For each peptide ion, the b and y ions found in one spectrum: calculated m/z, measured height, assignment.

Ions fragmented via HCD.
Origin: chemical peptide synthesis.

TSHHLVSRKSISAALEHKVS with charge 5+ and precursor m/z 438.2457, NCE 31
MZ=106.05|INT=100 "y1"
MZ=470.27|INT=99 "y4"
MZ=599.31|INT=51 "y5"
MZ=333.21|INT=46 "y3"
MZ=621.36|INT=39 "y17+++"
MZ=471.26|INT=38 "y9++"
MZ=356.70|INT=31 "y6++"
MZ=235.64|INT=30 "y4++"
MZ=537.98|INT=27 "y15+++"
MZ=738.41|INT=26 "b14++"
MZ=463.20|INT=25 "b4"
MZ=712.40|INT=24 "y6"
MZ=326.15|INT=23 "b3"
MZ=381.70|INT=22 "b7++"
MZ=468.93|INT=22 "b13+++"
MZ=575.67|INT=21 "y16+++"
MZ=702.89|INT=20 "b13++"
MZ=189.09|INT=18 "b2"
MZ=392.22|INT=18 "y7++"
MZ=527.80|INT=18 "y10++"
MZ=504.95|INT=16 "y14+++"
MZ=492.61|INT=15 "b14+++"
MZ=205.12|INT=14 "y2"
MZ=635.36|INT=14 "y12++"
MZ=427.74|INT=13 "y8++"
MZ=567.31|INT=13 "b10++"
MZ=445.25|INT=11 "b12+++"
MZ=783.44|INT=11 "y7"
MZ=300.16|INT=11 "y5++"
MZ=667.37|INT=9 "b12++"
MZ=232.11|INT=9 "b4++"
MZ=762.39|INT=9 "b7"
MZ=423.91|INT=9 "y12+++"
MZ=338.18|INT=8 "b6++"
MZ=288.65|INT=8 "b5++"
MZ=416.24|INT=7 "b11+++"

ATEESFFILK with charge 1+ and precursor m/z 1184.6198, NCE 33
MZ=520.35|INT=100 "y4"
MZ=812.35|INT=98 "b7"
MZ=665.28|INT=93 "b6"
MZ=431.18|INT=55 "b4"
MZ=518.21|INT=53 "b5"
MZ=373.28|INT=49 "y3"
MZ=754.45|INT=44 "y6"
MZ=260.20|INT=41 "y2"
MZ=925.43|INT=40 "b8"
MZ=667.42|INT=37 "y5"
MZ=147.11|INT=28 "y1"
MZ=883.49|INT=16 "y7"
MZ=1038.51|INT=12 "b9"
MZ=302.13|INT=9 "b3"
MZ=173.09|INT=7 "b2"

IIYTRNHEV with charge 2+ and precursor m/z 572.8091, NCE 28
MZ=918.44|INT=100 "y7"
MZ=514.27|INT=48 "b8++"
MZ=459.73|INT=29 "y7++"
MZ=227.18|INT=26 "b2"
MZ=516.27|INT=23 "y8++"
MZ=755.38|INT=17 "y6"
MZ=449.75|INT=17 "b7++"
MZ=898.49|INT=16 "b7"
MZ=1031.53|INT=14 "y8"
MZ=761.43|INT=7 "b6"
MZ=647.39|INT=6 "b5"
MZ=654.33|INT=4 "y5"
MZ=247.13|INT=4 "y2"
MZ=384.19|INT=3 "y3"

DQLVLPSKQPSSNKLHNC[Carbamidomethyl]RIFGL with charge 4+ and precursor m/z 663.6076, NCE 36
MZ=244.09|INT=100 "b2"
MZ=821.93|INT=45 "y14++"
MZ=357.18|INT=36 "b3"
MZ=695.03|INT=24 "y18+++"
MZ=732.73|INT=12 "y19+++"
MZ=1042.05|INT=12 "y18++"
MZ=1016.51|INT=10 "y8"
MZ=508.76|INT=9 "y8++"
MZ=456.25|INT=8 "b4"
MZ=879.45|INT=6 "y7"
MZ=773.40|INT=6 "y13++"
MZ=765.41|INT=6 "y6"
MZ=993.52|INT=5 "y17++"
MZ=132.10|INT=4 "y1"
MZ=885.96|INT=4 "y15++"
MZ=1129.59|INT=4 "y9"
MZ=548.29|INT=3 "y14+++"
MZ=729.89|INT=3 "y12++"
MZ=803.45|INT=3 "y21+++"
MZ=633.67|INT=3 "y16+++"
MZ=950.00|INT=2 "y16++"
MZ=565.30|INT=2 "y9++"
MZ=629.35|INT=2 "y10++"
MZ=569.33|INT=2 "b5"
MZ=1098.59|INT=2 "y19++"
MZ=189.12|INT=2 "y2"
MZ=662.68|INT=1 "y17+++"
MZ=686.37|INT=1 "y11++"
MZ=765.75|INT=1 "y20+++"
MZ=640.85|INT=1 "b12++"
MZ=605.38|INT=1 "y5"
MZ=1257.69|INT=1 "y10"
MZ=336.19|INT=1 "y3"
MZ=440.23|INT=1 "y7++"

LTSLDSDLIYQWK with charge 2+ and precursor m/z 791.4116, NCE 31
MZ=624.31|INT=100 "y4"
MZ=215.14|INT=89 "b2"
MZ=1167.57|INT=79 "y9"
MZ=147.11|INT=67 "y1"
MZ=1367.68|INT=63 "y11"
MZ=333.19|INT=55 "y2"
MZ=1052.54|INT=54 "y8"
MZ=737.40|INT=43 "y5"
MZ=461.25|INT=40 "y3"
MZ=850.48|INT=37 "y6"
MZ=1280.65|INT=31 "y10"
MZ=965.51|INT=28 "y7"

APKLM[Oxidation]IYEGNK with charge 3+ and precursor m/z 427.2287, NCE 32
MZ=147.11|INT=100 "y1"
MZ=447.22|INT=49 "y4"
MZ=610.28|INT=34 "y5"
MZ=318.18|INT=31 "y3"
MZ=557.31|INT=24 "b5"
MZ=604.82|INT=21 "y10++"
MZ=261.16|INT=16 "y2"
MZ=723.37|INT=15 "y6"
MZ=556.29|INT=13 "y9++"
MZ=670.40|INT=12 "b6"
MZ=169.10|INT=11 "b2"
MZ=983.49|INT=10 "y8"
MZ=410.28|INT=8 "b4"
MZ=131.08|INT=4 "y2++"

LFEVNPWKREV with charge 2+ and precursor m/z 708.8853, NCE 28
MZ=814.46|INT=100 "y6"
MZ=261.16|INT=84 "b2"
MZ=928.50|INT=83 "y7"
MZ=1156.61|INT=61 "y9"
MZ=390.20|INT=59 "b3"
MZ=578.81|INT=49 "y9++"
MZ=514.29|INT=31 "y8++"
MZ=1027.57|INT=30 "y8"
MZ=403.23|INT=28 "y3"
MZ=652.34|INT=26 "y10++"
MZ=603.31|INT=23 "b5"

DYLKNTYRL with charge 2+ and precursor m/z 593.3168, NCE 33
MZ=666.36|INT=100 "y5"
MZ=794.45|INT=91 "y6"
MZ=279.10|INT=53 "b2"
MZ=907.54|INT=39 "y7"
MZ=397.73|INT=26 "y6++"
MZ=552.31|INT=23 "y4"
MZ=454.27|INT=18 "y7++"
MZ=535.80|INT=14 "y8++"
MZ=527.77|INT=7 "b8++"
MZ=451.27|INT=6 "y3"
MZ=392.18|INT=3 "b3"
MZ=634.32|INT=3 "b5"
MZ=288.20|INT=3 "y2"
MZ=132.10|INT=1 "y1"

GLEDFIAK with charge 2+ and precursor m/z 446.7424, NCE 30
MZ=722.37|INT=100 "y6"
MZ=171.11|INT=28 "b2"
MZ=593.33|INT=21 "y5"
MZ=147.11|INT=20 "y1"
MZ=218.15|INT=16 "y2"
MZ=478.30|INT=11 "y4"
MZ=418.23|INT=5 "y7++"
MZ=331.23|INT=3 "y3"
MZ=300.16|INT=2 "b3"